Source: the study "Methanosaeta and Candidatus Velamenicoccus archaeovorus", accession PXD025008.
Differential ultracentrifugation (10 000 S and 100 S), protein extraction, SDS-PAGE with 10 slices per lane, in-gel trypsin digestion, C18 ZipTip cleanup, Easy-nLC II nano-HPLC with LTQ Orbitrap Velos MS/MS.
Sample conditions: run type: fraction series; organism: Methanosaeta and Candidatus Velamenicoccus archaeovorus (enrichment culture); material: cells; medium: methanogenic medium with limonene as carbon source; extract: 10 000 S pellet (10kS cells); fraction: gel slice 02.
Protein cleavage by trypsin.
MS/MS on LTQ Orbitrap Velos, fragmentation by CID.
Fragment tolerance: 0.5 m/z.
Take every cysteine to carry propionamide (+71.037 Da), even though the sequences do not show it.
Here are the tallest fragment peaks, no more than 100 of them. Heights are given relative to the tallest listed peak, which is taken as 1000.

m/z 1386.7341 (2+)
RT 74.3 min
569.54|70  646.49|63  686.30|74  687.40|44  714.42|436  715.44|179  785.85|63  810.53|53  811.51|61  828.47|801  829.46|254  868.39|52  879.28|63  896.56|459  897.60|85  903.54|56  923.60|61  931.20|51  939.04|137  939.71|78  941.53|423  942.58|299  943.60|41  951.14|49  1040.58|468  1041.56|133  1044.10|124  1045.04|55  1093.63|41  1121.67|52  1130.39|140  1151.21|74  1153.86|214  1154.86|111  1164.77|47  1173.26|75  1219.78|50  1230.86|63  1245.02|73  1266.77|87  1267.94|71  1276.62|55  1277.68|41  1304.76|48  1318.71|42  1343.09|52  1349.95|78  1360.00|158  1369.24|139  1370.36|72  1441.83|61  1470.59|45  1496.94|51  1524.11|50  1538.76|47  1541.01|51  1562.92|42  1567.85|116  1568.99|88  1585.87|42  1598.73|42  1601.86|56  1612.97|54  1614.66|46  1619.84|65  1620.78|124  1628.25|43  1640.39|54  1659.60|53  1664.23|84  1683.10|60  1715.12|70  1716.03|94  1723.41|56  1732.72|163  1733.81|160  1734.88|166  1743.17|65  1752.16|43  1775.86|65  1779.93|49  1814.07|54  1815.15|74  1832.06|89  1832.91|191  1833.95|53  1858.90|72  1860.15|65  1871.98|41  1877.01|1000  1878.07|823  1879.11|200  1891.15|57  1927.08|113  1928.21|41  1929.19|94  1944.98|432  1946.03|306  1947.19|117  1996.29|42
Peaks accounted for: 714.42 y7, 828.47 y8 +N, 941.53 y9 +I, 1040.58 y10 +V, 1153.86 y11 +L, 1266.77 y12 +L, 1496.94 y14 +TE, 1567.85 y15 +A, 1779.93 y17 +PD, 1877.01 y18 +P, 939.04 y18(2+), 1044.10 y20(2+) +PL, 1130.39 y22(2+) +GD, 686.30 b7, 896.56 b9 +PL, 1276.62 b13, 1619.84 b16 +TEL, 1832.06 b18 +LV, 1944.98 b19 +I, 810.53 y8-H2O, 811.51 y8-NH3, 923.60 y9-H2O, 1601.86 b16-H2O, 1814.07 b18-H2O, 1927.08 b19-H2O, 868.39 a9, 715.44 y7 13C, 829.46 y8 13C, 897.60 b9 13C, 942.58 y9 13C, 1041.56 y10 13C, 1154.86 y11 13C, 1267.94 y12 13C, 1277.68 b13 13C, 1568.99 y15 13C, 1815.15 b18-H2O 13C, 1878.07 y18 13C, 1928.21 b19-H2O 13C, 1946.03 b19 13C
Suggested sequence: VALTEGDPLPPDATELLVINPGSLNAR
Assignment confidence: very likely, 90%
Runners-up: -
Elemental formula: C122H202N32O41 | Error: -6.1 ppm | Share of listed intensity explained: 65% | Cleavages seen: 12 of 26 | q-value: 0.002 | Measured neutral mass: 2771.454 Da | Order not shown by the fragments: V1-E5, G6-D7, P8-L9, P11-D12, T14-E15, P21-R27